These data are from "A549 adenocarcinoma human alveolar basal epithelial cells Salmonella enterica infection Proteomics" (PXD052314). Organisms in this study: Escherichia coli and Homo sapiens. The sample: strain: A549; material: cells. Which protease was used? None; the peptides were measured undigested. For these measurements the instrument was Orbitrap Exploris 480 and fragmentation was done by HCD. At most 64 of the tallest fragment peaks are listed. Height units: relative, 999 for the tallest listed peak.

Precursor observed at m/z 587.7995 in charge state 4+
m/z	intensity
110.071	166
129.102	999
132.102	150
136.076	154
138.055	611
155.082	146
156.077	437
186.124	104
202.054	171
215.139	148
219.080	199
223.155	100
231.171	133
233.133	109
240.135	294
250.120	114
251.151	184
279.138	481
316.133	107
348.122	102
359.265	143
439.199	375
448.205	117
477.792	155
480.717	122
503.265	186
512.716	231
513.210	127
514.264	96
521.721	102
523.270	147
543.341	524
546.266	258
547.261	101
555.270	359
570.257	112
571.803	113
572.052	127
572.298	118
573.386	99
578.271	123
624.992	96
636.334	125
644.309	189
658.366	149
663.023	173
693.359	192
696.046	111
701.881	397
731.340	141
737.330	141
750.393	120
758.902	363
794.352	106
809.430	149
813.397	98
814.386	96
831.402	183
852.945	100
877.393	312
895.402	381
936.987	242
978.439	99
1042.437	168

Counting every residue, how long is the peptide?
21 residues in total.

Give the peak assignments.
y1 +L = 132.10, y2 +V = 231.17, y3 +K = 359.27, y9++ = 543.34, y11++ +DD = 658.37, y12++ +S = 701.88, y13++ +N = 758.90, y14++ +T = 809.43, y15++ +S = 852.95, y17++ +PA = 936.99, y17+++ = 624.99, b2 +AM[Oxidation] = 219.08, b3 +E = 348.12, b6 +KPA = 644.31, b7 +S = 731.34, y12-NH3++ = 693.36, y13-NH3++ = 750.39, b2-CH4SO = 155.08, b8-H2O = 814.39, precursor-CH4SO++++ = 571.80, precursor-CH4SO++++ isotope = 572.05, precursor-CH4SO++++ 2nd isotope = 572.30

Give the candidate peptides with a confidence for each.
AM[Oxidation]EKPASTNSDDVRDEKVKVL 0.99

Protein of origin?
Glucose-6-phosphate 1-dehydrogenase (G6PD, P11413, Homo sapiens), residues 272 to 292.